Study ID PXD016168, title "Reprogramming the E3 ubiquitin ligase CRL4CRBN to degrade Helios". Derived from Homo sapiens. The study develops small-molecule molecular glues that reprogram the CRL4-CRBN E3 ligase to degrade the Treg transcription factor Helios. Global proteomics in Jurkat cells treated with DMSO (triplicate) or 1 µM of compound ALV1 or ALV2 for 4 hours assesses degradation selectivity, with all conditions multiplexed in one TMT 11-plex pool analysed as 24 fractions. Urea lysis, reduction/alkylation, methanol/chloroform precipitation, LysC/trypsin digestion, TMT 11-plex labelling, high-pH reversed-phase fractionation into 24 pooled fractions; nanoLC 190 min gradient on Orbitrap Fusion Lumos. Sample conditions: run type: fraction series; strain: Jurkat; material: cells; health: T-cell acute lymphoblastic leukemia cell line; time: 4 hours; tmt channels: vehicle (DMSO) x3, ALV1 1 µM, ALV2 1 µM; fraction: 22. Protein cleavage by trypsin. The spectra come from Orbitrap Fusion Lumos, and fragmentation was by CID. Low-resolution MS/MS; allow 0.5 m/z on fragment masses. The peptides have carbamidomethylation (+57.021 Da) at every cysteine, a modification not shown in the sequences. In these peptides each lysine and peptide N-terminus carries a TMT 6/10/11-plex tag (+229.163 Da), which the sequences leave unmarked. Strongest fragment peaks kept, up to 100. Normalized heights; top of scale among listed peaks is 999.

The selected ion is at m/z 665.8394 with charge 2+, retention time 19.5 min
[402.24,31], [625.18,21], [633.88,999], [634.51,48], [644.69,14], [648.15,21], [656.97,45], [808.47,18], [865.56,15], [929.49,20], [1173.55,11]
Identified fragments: y5 at 929.49, b2 +GD at 402.24, b5 +NYE at 808.47, y3-H2O at 634.51, precursor-H2O^2+ at 656.97
First choice: GDNYEM[Oxidation]K
How sure: strong
Elemental formula: C51[13C]8H93N11[15N]2O19S; Backbone bonds with an ion: 2 of 6; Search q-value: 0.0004; Observed mass: 1329.664 Da; Stretches of unproven order: G1-D2, N3-E5, M6-K7